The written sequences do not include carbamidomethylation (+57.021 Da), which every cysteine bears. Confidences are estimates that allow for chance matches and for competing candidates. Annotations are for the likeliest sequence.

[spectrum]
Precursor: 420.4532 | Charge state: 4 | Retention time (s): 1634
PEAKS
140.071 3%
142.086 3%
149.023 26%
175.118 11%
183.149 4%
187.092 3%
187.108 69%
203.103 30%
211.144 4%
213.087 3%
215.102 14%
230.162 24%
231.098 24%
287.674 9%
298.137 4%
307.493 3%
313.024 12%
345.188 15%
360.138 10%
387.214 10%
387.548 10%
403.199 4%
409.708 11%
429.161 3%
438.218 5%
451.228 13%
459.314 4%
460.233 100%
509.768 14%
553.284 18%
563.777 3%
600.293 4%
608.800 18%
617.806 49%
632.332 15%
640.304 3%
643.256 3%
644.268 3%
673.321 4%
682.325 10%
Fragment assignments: 175.118 is y1, 459.314 is y3, 230.162 is y3^2, 287.674 is y4^2, 345.188 is y5^2, 409.708 is y6^2, 460.233 is y7^2, 509.768 is y8^2, 553.284 is y9^2, 617.806 is y10^2, 682.325 is y11^2, 215.102 is b2, 451.228 is y7-H2O^2, 608.800 is y10-H2O^2, 673.321 is y11-H2O^2, 298.137 is b3-H2O, 643.256 is b6-H2O, 187.108 is a2, 203.103 is internal TE-CO, 213.087 is internal TE-H2O, 231.098 is internal TE, 360.138 is internal TEE
Leading candidate: DVTEESVTEDDKRR - 99%
PTMs: none
Chemical formula: C66H111N21O30
Calculated mass: 1677.7806 Da
Backbone bonds with an ion: 11 of 13
Organism: Homo sapiens
Residues whose order the peaks leave open: D1-V2, K12-R13

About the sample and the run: Species of origin: Homo sapiens. Enzyme: trypsin. How were the ions fragmented? By HCD.